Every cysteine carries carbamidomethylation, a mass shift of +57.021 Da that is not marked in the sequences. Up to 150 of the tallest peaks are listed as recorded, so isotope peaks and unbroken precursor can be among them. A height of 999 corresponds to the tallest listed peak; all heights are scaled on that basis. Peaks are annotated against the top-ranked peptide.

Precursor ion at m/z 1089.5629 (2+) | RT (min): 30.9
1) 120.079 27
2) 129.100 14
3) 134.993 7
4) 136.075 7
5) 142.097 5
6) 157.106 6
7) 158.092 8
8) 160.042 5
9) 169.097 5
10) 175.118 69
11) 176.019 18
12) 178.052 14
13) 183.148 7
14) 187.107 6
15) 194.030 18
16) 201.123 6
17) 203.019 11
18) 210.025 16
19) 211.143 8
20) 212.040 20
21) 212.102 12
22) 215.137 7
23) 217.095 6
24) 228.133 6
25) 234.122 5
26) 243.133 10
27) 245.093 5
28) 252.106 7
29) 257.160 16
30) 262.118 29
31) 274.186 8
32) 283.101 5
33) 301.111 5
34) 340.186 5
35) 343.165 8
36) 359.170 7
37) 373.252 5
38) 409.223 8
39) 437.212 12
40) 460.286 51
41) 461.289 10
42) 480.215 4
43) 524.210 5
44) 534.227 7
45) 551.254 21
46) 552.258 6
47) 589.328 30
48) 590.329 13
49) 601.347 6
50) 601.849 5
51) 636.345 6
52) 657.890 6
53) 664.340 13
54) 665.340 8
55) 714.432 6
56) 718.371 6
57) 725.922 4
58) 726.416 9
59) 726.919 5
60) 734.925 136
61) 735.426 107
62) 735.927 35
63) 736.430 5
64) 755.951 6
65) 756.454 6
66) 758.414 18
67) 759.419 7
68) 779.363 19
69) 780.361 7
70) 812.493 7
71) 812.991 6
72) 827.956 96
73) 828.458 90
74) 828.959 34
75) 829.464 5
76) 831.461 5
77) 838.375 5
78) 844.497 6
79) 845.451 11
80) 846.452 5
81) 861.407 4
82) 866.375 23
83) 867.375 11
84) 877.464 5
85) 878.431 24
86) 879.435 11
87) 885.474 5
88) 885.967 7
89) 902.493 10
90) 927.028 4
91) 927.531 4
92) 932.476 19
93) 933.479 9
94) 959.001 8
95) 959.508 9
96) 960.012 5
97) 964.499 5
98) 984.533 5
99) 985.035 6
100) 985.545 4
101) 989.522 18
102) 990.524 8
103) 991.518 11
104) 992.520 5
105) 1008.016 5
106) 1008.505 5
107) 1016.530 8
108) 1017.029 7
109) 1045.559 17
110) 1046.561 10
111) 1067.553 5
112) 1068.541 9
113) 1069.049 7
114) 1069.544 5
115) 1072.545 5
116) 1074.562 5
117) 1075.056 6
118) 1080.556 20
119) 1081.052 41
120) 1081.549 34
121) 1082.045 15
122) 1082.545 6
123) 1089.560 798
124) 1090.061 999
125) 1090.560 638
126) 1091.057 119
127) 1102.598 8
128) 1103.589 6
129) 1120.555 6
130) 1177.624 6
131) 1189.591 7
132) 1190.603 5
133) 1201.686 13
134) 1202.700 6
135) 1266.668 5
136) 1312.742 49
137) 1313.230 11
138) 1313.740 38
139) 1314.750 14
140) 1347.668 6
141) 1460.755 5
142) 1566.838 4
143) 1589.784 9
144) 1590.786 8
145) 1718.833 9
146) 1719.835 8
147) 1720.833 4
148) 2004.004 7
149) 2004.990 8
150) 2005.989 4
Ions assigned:
  175.118 y1 +R
  274.186 y2 +V
  373.252 y3 +V
  460.286 y4 +S
  589.328 y5 +E
  718.371 y6 +E
  831.461 y7 +L
  902.493 y8 +A
  989.522 y9 +S
  1102.598 y10 +L
  1312.742 y12 +PL
  734.925 y13^2 +R
  827.956 y15^2 +AD
  885.474 y16^2 +D
  959.001 y17^2 +F
  262.118 b2 +FN
  524.210 b4 +FD
  866.375 b7 +ADR
  1189.591 b10 +PLL
  1347.668 b12 +SA
  1460.755 b13 +L
  1589.784 b14 +E
  1718.833 b15 +E
  2004.004 b18 +SVV
  157.106 y1-H2O
  158.092 y1-NH3
  257.160 y2-NH3
  725.922 y13-H2O^2
  726.416 y13-NH3^2
  1566.838 y14-NH3
  245.093 b2-NH3
  234.122 a2
  1080.556 p-H2O^2
  1081.052 p-NH3^2
  1089.560 p^2
  169.097 int SV-H2O
  183.148 int PL-CO
  187.107 int SV
  201.123 int LS
  211.143 int PL
  215.137 int LE-CO
  243.133 int LE
  120.079 imm F
  461.289 y4 iso1
  590.329 y5 iso1
  726.919 y13-NH3^2 iso1
  735.426 y13^2 iso1
  735.927 y13^2 iso2
  736.430 y13^2 iso3
  828.458 y15^2 iso1
  828.959 y15^2 iso2
  829.464 y15^2 iso3
  867.375 b7 iso1
  959.508 y17^2 iso1
  960.012 y17^2 iso2
  990.524 y9 iso1
  1081.549 p-NH3^2 iso1
  1082.045 p-NH3^2 iso2
  1082.545 p-NH3^2 iso3
  1090.061 p^2 iso1
  1090.560 p^2 iso2
  1091.057 p^2 iso3
  1190.603 b10 iso1
  1313.740 y12 iso1
  1314.750 y12 iso2
  1590.786 b14 iso1
  1719.835 b15 iso1
  1720.833 b15 iso2
Peptide: FNFDADRPLLSALEESVVR (0.99)
Error: -0.2 ppm; Explained intensity: 85%; Backbone bonds with an ion: 15 of 18; Residues the ladder does not order: F1-N2, A5-D6, P8-L9

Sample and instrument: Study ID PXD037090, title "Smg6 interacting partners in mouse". Species sampled: Mus musculus. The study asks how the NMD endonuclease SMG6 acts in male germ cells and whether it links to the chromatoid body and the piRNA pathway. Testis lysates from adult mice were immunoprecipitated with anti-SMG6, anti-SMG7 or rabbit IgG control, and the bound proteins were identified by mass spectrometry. Experimental condition: material: testis lysate; treatment: immunoprecipitation with anti-SMG7. Digestion: trypsin. Peptides were fragmented with HCD and the spectra were recorded on LTQ Orbitrap Elite.